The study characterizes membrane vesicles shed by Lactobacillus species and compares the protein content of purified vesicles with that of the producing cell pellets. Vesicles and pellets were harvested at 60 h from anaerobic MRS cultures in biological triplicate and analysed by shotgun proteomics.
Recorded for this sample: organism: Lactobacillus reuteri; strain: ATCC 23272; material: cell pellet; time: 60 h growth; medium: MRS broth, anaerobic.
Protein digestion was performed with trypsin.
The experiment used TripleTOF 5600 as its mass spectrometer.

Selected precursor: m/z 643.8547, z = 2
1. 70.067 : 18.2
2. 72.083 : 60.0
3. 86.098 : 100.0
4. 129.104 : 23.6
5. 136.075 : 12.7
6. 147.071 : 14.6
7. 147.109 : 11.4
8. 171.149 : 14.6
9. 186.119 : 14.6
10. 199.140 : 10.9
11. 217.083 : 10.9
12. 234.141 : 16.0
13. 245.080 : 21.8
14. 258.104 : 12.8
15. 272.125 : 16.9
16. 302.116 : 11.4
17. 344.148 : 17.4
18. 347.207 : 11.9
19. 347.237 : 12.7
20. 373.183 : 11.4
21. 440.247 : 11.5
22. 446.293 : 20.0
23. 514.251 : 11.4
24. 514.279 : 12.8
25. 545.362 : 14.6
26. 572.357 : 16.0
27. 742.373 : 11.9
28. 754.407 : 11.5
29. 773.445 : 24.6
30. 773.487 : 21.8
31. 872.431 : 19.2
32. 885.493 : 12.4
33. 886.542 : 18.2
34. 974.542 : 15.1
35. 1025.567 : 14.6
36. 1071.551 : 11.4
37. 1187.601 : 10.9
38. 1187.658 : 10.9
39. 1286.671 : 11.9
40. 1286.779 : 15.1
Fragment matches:
72.083 immonium V
86.098 immonium L/I
129.104 a2
147.109 y1
217.083 int(DE-CO)
234.141 y2
245.080 int(DE)
272.125 b3
347.237 y3
446.293 y4
514.251 b5
545.362 y5
742.373 b7
773.487 y7
886.542 y8
1187.658 y11
Rank 1: VGDELDLVVISK - 99%
Mods: none | Molecular formula: C57H99N13O20 | Monoisotopic mass: 1285.7129 Da | Precursor error: -14.0 ppm | Intensity explained: 53% | Cleavages seen: 9 of 11 | Protein match: SSU ribosomal protein S1P (Lreu_0763, A5VJK3) | Location: 72-83 | Taxon: Limosilactobacillus reuteri | Measured neutral mass: 1285.695 Da